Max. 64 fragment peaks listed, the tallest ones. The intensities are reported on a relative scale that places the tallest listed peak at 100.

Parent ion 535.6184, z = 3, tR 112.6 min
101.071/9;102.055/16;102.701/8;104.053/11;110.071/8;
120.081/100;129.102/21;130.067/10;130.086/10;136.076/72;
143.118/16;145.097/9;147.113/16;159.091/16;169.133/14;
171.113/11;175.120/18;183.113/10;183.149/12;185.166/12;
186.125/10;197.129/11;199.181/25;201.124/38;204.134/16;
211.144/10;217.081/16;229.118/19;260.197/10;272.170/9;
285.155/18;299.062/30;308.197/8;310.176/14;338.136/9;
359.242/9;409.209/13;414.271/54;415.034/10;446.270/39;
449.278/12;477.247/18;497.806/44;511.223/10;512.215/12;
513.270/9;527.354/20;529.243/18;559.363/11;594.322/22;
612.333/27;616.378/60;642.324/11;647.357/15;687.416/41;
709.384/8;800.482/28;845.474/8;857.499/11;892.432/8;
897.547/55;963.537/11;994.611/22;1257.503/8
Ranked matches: {"QQSQGIYSWLPLGK": "99%"}
Modifications: none | Explained intensity: 27% | Cleavages seen: 8 of 13 | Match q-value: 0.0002 | Residues the ladder does not order: Q1-G5, P11-L12
Peak annotations: 101.07 [a1], 129.10 [y1-18], 130.09 [y1-17], 136.08 [imm(Y)], 147.11 [y1], 159.09 [imm(W)], 186.13 [y2-18], 204.13 [y2], 414.27 [y4], 511.22 [b5-18], 512.22 [b5-17], 527.35 [y5], 529.24 [b5], 642.32 [b6], 800.48 [y7], 892.43 [b8], 963.54 [y8]
Probable co-eluting peptide: EVVANVPPLAGISLAR/3 at m/z 535.99, with 175.12 [y1], 229.12 [b2], 359.24 [y3], 513.27 [b5], 559.36 [y5], 616.38 [y6], 687.42 [y7], 994.61 [y10]

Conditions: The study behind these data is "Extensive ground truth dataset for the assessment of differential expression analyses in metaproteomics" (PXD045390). Proteolysis was carried out with trypsin. The peptide ions were fragmented by HCD; the mass spectrometer was Orbitrap Exploris 480.